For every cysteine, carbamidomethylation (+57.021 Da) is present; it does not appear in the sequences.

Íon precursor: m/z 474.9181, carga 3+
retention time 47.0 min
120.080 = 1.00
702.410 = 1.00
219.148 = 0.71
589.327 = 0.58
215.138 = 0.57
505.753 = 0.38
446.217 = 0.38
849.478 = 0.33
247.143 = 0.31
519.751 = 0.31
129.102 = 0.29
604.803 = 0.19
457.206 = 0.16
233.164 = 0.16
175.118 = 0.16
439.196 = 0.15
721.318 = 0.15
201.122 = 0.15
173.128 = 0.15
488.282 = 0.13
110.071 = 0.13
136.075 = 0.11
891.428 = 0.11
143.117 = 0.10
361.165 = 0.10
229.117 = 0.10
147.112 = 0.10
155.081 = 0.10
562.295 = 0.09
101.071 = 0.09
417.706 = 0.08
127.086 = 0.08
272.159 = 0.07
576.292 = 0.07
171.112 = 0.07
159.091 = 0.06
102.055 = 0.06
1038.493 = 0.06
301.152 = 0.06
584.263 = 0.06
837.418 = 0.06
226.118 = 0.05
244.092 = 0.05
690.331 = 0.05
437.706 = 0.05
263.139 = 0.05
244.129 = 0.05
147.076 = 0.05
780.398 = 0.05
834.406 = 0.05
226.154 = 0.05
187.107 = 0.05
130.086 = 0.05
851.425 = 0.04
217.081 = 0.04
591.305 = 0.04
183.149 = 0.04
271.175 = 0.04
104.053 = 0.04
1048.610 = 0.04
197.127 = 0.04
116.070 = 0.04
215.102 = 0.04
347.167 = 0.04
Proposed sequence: KDQPDHLGFLGPV
Match probability: 0.99
Monoisotopic mass: 1421.7303 Da | Precursor mass error: +1.5 ppm | Share of listed intensity explained: 56% | Backbone bonds with an ion: 8 of 12 | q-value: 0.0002 | Protein match: Hephaestin-like protein isoform X1 (LOC116308768, A0A6P8J5W3) | Protein positions: 455-467 | Observed mass: 1421.732 Da | Specificity: one end was not made by the enzyme
Ions assigned: 120.08 -> immonium F, 702.41 -> y7, 589.33 -> y6, 215.14 -> y2, 446.22 -> b8^2, 519.75 -> b9^2, 604.80 -> b11^2, 721.32 -> b6, 110.07 -> immonium H, 891.43 -> b8, 143.12 -> int. LG-28, 361.17 -> b6^2, 155.08 -> int. GP, 101.07 -> immonium Q, 417.71 -> b7^2, 127.09 -> int. GP-28, 272.16 -> y3, 576.29 -> b10^2, 171.11 -> int. LG, 1038.49 -> b9, 584.26 -> b5, 226.12 -> b2-18, 244.09 -> int. DQ, 437.71 -> b8-17^2, 244.13 -> b2, 834.41 -> b7, 197.13 -> y2-18

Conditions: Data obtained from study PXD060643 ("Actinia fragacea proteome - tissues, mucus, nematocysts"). The sample was taken from Actinia fragacea. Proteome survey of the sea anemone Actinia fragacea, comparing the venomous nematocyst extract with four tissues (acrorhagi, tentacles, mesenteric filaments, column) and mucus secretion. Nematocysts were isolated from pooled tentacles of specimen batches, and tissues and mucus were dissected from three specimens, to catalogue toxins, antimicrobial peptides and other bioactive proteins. The sample: extract: SDT buffer protein extract, trypsin digest. The proteins underwent trypsin digestion. The spectra were recorded on Q Exactive HF.